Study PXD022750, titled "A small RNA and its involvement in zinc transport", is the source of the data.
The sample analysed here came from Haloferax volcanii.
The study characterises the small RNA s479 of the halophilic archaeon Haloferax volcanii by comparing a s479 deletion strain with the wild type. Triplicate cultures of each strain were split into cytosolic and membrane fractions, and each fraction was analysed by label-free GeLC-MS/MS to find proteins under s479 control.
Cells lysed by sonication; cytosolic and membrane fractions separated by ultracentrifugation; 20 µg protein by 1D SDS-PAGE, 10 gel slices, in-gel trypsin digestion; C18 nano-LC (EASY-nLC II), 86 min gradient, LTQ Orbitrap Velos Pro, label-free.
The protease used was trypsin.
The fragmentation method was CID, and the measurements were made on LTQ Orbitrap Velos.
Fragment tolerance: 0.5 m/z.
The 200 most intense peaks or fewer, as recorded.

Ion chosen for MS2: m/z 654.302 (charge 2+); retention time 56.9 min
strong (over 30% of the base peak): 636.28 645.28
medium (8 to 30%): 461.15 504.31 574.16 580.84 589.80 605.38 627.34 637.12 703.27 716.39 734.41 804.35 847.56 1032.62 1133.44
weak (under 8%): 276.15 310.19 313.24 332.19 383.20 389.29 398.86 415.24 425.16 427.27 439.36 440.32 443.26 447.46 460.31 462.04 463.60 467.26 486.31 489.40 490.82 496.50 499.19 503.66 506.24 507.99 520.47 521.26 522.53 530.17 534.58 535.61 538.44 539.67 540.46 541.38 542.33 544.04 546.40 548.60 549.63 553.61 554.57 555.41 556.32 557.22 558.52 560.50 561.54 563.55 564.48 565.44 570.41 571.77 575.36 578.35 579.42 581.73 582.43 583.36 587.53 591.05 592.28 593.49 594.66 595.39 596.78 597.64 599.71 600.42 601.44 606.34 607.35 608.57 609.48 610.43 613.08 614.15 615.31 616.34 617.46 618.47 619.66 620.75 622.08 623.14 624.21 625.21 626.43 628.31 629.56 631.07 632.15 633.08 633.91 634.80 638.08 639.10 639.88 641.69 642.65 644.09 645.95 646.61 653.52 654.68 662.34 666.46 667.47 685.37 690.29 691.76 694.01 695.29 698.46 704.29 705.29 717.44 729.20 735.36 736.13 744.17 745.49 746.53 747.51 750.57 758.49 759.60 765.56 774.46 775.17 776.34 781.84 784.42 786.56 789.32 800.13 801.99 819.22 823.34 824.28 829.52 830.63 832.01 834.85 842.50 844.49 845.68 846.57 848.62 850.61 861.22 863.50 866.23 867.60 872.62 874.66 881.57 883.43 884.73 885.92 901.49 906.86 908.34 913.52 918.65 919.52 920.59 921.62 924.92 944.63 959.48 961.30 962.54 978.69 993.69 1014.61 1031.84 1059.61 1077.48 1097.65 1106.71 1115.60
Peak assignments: y2 +TR = 276.15; y3 +L = 389.29; y4 +D = 504.31; y5 +T = 605.38; y6 +E = 734.41; y7 +L = 847.56; y8 +D = 962.54; y10 2+ +TD = 589.80; b4 = 461.15; b5 +L = 574.16; b6 +E = 703.27; b7 +T = 804.35; b8 +D = 919.52; b9 +L = 1032.62; b10 +T = 1133.44; y6-H2O = 716.39; y7-H2O = 829.52; y10-H2O 2+ = 580.84; b4-H2O = 443.26; b5-H2O = 556.32; b6-H2O = 685.37; precursor-H2O 2+ = 645.28; b4 isotope = 462.04; b5-H2O isotope = 557.22; y5 isotope = 606.34; b6 isotope = 704.29; y6-H2O isotope = 717.44; y6 isotope = 735.36; y7-H2O isotope = 830.63; y7 isotope = 848.62; b8 isotope = 920.59
Leading candidate: [Acetyl]-STDDLETDLTR
Assignment confidence: 0.99
Formula: C52H86N14O25
Calculated mass: 1306.5889 Da
Intensity explained: 41%
Bond coverage: 9 of 10
Organism: Haloferax volcanii
Residues the ladder does not order: T2-D3